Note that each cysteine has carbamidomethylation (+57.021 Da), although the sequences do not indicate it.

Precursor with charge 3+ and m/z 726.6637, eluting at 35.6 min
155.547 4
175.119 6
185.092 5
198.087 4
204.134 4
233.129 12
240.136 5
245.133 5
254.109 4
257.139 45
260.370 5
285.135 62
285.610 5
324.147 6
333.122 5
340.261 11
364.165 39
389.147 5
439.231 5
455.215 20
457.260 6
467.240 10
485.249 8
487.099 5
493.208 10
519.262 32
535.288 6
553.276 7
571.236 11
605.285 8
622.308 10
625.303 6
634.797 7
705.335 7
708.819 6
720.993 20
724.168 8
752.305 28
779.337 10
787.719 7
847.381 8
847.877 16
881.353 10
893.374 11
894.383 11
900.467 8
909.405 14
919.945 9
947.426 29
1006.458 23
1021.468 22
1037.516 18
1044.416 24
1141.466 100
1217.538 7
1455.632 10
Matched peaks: {"204.134": "y2", "257.139": "a2", "285.135": "b2", "364.165": "y3", "389.147": "internal-ECV", "439.231": "internal-SIHT", "455.215": "b8^2", "467.240": "b4-H2O", "485.249": "b4", "493.208": "y4", "519.262": "b9^2", "571.236": "y9^2", "622.308": "b5", "720.993": "prec-NH3^3", "752.305": "y6", "881.353": "y7", "947.426": "y16^2", "1037.516": "b9", "1044.416": "y8", "1141.466": "y9", "1455.632": "y12"}
Best candidate: HFSIHTGEKPYECVECGK 0.99
Modifications: only the fixed ones | Monoisotopic mass: 2176.9670 Da | Backbone bonds with an ion: 12 of 17 | Measured neutral mass: 2176.969 Da | Order not shown by the fragments: H1-F2, S3-I4, G7-E8, C13-V14, G17-K18

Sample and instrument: Source organism: Homo sapiens. The protease used was trypsin. The technique used to fragment the peptides was HCD.